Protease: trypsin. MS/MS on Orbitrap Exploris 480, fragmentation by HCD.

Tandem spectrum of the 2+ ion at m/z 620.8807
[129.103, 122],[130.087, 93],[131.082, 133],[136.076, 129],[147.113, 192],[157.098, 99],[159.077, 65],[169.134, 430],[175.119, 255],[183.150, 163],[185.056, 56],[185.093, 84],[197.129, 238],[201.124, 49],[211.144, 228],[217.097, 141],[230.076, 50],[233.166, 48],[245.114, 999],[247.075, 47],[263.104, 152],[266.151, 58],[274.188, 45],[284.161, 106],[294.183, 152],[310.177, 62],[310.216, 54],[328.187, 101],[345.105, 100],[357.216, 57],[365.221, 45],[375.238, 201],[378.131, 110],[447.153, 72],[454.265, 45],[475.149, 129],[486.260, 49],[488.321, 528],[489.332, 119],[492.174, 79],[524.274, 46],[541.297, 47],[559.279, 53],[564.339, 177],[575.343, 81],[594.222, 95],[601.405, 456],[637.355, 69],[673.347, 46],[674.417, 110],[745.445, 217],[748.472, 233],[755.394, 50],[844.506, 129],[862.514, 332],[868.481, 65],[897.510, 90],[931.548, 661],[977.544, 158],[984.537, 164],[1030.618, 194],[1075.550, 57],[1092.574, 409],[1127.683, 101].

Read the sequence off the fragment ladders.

Converting the precursor at m/z 620.8807 (2+) to neutral mass gives 1239.747 Da.

y series (read from the C-terminus; start 19.018, water plus a proton):
y1 147.113: +128.095 = K
y? 575.343: +428.230 = an open gap
y? 674.417: +99.074 = V
y? 745.445: +71.028 = A
y? 844.506: +99.061 = V
y? 931.548: +87.042 = S
y? 1030.618: +99.070 = V
y? 1127.683: +97.065 = P
From the final y ion to the whole peptide (MH+): 113.07 = L/I

b-ion ladder, read starting at the N-terminus, from a single proton (1.007):
b2 211.144: +210.137 = possibly L/I + P
b3 310.216: +99.072 = V
b? 868.481: +558.265 = an open gap
From the last b ion up to MH+ less water: 354.26 = an open gap

The complement of y 575.343 lies 202.06 from b 868.481: possibly A + M, or D + S
The complement of y 147.113 lies 226.17 from b 868.481: tentatively L/I + L/I

Together the steps give LPVSVAV[202.06][226.17]K, with each open stretch written as its mass. Read L as L or I.

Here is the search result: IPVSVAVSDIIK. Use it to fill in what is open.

- SD: calculated 202.059, observed 202.06
- II: calculated 226.168, observed 226.17
The whole peptide comes to 1239.744 Da, against 1239.747 measured.

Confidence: 0.99
Peak labels: 129.10 is y1-18; 130.09 is y1-17; 147.11 is y1; 183.15 is a2; 211.14 is b2; 266.15 is internal PVS-18; 284.16 is internal PVS; 310.22 is b3; 357.22 is internal VSVA; 454.27 is internal PVSVA; 564.34 is y11^2; 575.34 is y5; 674.42 is y6; 745.45 is y7; 844.51 is y8; 868.48 is b9; 931.55 is y9; 1030.62 is y10; 1127.68 is y11
Another precursor seems to contribute: SAPSFLLDVYK (2+), giving 159.08 is b2; 310.18 is y2; 524.27 is y4; 637.36 is y5; 897.51 is y7; 984.54 is y8